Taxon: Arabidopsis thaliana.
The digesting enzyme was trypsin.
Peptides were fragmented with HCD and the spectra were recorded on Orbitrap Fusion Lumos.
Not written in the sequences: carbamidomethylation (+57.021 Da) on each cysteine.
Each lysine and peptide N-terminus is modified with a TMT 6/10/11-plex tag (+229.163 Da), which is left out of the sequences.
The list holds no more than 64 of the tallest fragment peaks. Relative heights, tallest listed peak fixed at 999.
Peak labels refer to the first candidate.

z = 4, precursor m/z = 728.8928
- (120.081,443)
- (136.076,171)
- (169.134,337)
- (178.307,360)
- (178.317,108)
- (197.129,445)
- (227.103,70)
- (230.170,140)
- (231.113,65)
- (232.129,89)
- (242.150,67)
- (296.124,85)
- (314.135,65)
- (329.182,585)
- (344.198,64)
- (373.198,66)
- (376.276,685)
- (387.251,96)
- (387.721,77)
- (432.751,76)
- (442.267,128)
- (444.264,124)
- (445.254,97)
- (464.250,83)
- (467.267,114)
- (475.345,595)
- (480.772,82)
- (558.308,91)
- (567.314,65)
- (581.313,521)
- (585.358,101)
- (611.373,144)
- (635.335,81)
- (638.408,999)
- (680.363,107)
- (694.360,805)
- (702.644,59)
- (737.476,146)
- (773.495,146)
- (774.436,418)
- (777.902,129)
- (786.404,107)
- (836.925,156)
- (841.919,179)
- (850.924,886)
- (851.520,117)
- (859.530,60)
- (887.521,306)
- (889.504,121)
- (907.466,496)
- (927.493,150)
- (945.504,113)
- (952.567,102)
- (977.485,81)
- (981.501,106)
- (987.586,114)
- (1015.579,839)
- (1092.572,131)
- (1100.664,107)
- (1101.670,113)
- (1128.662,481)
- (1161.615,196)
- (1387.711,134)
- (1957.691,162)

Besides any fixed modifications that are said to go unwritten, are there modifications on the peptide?
Negative.

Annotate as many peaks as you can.
376.276 = y1, 475.345 = y2, 638.408 = y3, 737.476 = y4, 851.520 = y5, 952.567 = y6, 773.495 = b3, 387.251 = b3^2+, 467.267 = b4^2+, 1161.615 = b6, 581.313 = b6^2+, 1387.711 = b8, 694.360 = b8^2+, 786.404 = b10^2+, 850.924 = b11^2+, 907.466 = b12^2+, 841.919 = b11-H2O^2+, 227.103 = internal PE, 296.124 = internal EPS-H2O, 314.135 = internal EPS, 120.081 = imm. F, 136.076 = imm. Y, 230.170 = tag ion

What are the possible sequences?
AKDCPMPEPSELFTNVYVK
Posterior probability: 0.99

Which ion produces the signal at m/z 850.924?
m/z 850.924 = b11^2+; the first 11 residues (AKDCPMPEPSE), charge 2+.